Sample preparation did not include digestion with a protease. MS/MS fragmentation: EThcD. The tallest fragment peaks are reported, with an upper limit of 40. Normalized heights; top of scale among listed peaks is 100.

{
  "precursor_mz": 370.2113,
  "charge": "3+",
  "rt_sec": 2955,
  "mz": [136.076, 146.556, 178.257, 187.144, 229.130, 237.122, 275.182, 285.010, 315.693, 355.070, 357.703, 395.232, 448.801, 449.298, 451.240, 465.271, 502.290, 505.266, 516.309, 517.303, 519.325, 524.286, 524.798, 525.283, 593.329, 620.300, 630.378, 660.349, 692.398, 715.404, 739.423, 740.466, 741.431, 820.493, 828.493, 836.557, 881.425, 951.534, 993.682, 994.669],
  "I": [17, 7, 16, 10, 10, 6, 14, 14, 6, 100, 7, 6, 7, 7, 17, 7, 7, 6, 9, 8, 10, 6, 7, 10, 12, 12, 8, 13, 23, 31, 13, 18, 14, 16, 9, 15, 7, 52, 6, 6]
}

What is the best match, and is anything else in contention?
YTITPVKMR
Confidence in the match: 99%
Other possibilities: n/a

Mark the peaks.
136.08 (Y immonium), 237.12 (a2), 315.69 (y5^2+), 357.70 (y6-NH3^2+), 395.23 (c3), 465.27 (z8^2+), 517.30 (z4), 593.33 (c5), 630.38 (y5), 692.40 (c6), 715.40 (z6), 820.49 (c7), 828.49 (z7), 951.53 (c8)

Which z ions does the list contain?
z4, z6, z7 and z8.